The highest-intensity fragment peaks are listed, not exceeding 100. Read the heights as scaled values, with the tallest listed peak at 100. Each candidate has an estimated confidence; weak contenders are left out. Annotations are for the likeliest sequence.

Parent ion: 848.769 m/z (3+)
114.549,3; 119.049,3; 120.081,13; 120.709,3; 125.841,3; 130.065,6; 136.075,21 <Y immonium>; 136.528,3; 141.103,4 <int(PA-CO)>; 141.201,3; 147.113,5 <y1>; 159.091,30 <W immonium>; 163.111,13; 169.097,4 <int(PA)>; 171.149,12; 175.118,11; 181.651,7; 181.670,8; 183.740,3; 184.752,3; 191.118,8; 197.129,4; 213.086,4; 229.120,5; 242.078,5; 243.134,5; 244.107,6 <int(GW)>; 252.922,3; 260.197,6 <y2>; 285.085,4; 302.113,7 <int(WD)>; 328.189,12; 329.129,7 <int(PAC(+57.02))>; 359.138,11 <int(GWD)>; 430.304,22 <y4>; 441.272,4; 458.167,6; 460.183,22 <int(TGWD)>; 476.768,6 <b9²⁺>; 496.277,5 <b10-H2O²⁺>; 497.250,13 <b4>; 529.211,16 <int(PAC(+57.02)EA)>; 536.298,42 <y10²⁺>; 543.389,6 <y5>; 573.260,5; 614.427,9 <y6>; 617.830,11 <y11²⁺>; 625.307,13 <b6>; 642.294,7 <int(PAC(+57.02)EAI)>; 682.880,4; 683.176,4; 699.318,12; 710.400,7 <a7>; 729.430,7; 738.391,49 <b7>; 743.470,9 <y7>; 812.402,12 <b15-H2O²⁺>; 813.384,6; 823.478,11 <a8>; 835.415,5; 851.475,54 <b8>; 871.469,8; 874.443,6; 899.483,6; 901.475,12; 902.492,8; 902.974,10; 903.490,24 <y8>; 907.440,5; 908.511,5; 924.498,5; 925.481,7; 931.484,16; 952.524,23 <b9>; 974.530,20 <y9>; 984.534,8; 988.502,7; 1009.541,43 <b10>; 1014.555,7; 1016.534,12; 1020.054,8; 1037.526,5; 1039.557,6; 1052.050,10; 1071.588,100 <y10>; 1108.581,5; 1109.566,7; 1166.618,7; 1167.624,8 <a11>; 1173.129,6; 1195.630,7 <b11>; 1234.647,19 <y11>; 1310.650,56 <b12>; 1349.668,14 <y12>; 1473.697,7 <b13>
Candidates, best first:
- RPQDGAIITGWDYPAC(+57.02)EAIGLLK | 99%
Intensity explained: 66%
Backbone bonds with an ion: 17 of 22
Measured neutral mass: 2543.285 Da

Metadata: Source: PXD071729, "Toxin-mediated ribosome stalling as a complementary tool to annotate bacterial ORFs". The sample derives from Mycobacterium tuberculosis H37Rv. Digestion was done with trypsin. Source instrument: Orbitrap Eclipse.